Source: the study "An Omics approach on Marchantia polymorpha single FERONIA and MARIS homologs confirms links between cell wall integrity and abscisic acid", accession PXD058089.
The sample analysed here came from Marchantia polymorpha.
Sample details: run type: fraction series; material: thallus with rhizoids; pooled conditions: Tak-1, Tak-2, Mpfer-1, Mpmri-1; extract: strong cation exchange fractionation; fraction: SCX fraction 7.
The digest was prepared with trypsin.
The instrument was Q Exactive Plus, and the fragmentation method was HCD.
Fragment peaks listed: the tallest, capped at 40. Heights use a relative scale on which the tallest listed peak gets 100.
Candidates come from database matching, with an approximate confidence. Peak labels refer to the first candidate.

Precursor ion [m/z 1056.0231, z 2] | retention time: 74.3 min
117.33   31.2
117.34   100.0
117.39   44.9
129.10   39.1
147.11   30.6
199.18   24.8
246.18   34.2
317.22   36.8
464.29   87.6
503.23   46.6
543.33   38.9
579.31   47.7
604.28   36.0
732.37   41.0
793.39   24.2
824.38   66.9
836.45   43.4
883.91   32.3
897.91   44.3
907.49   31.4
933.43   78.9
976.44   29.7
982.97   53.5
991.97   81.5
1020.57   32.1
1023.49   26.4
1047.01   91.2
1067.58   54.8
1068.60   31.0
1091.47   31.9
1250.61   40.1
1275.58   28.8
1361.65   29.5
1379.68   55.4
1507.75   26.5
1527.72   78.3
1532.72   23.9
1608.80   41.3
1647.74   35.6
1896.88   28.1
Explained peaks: 147.11 [y1]; 246.18 [y2]; 317.22 [y3]; 464.29 [y4]; 579.31 [y5]; 836.45 [y8]; 907.49 [y9]; 1020.57 [y10]; 1250.61 [y12]; 1379.68 [y13]; 1507.75 [y14]; 1608.80 [y15]; 991.97 [y18++]; 503.23 [b4]; 604.28 [b5]; 732.37 [b6]; 976.44 [b8]; 1091.47 [b9]; 1275.58 [b11]; 1532.72 [b14]; 1647.74 [b15]; 824.38 [b15++]; 897.91 [b16++]; 933.43 [b17++]; 982.97 [b18++]; 129.10 [y1-H2O]; 1361.65 [y13-H2O]; 1047.01 [parent-H2O++]
Best hit: KC[+57.0215]DVTKEDDIASAVDFAVK (secure, 99%)
Modified residues: carbamidomethylation on C2
Molecular formula: C90H147N23O33S
Share of listed intensity explained: 71%
Bond coverage: 14 of 18
Protein match: Uncharacterized protein (AXG93_1953s1440, A0A176VQJ9)
Protein positions: 97-115
Protein's organism: Marchantia polymorpha
Measured neutral mass: 2110.032 Da